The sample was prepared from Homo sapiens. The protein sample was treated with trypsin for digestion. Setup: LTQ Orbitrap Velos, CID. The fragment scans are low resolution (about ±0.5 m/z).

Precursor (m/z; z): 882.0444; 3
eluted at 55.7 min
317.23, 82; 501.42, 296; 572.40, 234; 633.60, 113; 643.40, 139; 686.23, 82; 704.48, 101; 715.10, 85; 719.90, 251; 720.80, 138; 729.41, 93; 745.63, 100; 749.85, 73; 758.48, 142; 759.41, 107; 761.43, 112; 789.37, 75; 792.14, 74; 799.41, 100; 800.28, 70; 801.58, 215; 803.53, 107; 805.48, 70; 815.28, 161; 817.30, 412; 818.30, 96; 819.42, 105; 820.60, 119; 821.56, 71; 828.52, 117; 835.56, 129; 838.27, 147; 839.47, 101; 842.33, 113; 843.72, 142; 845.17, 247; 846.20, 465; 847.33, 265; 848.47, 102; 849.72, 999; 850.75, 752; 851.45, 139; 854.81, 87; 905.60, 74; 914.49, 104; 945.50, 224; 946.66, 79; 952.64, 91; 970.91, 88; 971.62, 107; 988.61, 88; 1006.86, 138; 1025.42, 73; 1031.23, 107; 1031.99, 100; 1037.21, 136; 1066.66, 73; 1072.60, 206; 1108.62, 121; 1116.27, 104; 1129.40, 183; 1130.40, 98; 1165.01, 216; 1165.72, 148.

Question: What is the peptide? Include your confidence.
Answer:
1. LSAITM(+15.99)ALQYGS(+79.97)ES(+79.97)EEDAALAAAR (strong, 95%)

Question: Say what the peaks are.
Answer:
317.23 → y3
501.42 → y5
572.40 → y6
643.40 → y7
704.48 → b7
719.90 → y14-H3PO4(2+)
758.48 → y8
801.58 → y15-H3PO4(2+)
817.30 → b8
818.30 → b8 isotope
849.72 → prec-H3PO4(3+)
905.60 → y16-H2O(2+)
914.49 → y16(2+)
945.50 → b9
946.66 → b9 isotope
952.64 → b17-H3PO4(2+)
970.91 → y17(2+)
1037.21 → b18(2+)
1072.60 → b19(2+)
1108.62 → b10
1165.72 → b11